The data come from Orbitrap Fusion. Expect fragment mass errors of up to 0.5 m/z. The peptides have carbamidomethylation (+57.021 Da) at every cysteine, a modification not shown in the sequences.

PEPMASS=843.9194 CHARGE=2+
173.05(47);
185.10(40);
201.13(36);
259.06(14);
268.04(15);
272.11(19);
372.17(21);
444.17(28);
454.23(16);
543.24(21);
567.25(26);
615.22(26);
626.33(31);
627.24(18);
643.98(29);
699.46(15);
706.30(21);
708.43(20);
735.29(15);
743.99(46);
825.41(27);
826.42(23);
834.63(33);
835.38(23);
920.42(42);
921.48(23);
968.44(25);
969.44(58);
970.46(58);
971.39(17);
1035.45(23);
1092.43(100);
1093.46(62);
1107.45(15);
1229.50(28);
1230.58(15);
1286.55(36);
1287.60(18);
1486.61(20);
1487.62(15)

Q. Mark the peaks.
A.
1092.43: y10+
1093.46: y10+ isotope
173.05: a2+
743.99: y14++
920.42: y8+
185.10: y1+
201.13: b2+
1286.55: y12+
834.63: parent-H2O++
643.98: y12++
444.17: y4+
1229.50: y11+
615.22: y11++
567.25: a6+
1035.45: y9+
921.48: y8+ isotope
543.24: y5+
706.30: y6+
1486.61: y14+
708.43: y13++
272.11: b3+
1287.60: y12+ isotope
268.04: y2-H2O+
1230.58: y11+ isotope
1487.62: y14+ isotope
699.46: y13-H2O++

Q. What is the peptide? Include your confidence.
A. TVAEGHGDTLYVGTTR[+10.0083] 0.99

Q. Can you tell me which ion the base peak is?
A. At m/z 1092.43: y10+, corresponding to the last 10 residues (GDTLYVGTTR), charge 1+.

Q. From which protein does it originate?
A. Echinoderm microtubule-associated protein-like 2 (EML2, O95834), residues 342 to 357.

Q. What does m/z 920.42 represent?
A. The peak at m/z 920.42 is the ion y8+, which here means the last 8 residues (TLYVGTTR), charge 1+.

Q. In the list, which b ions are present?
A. b2 and b3.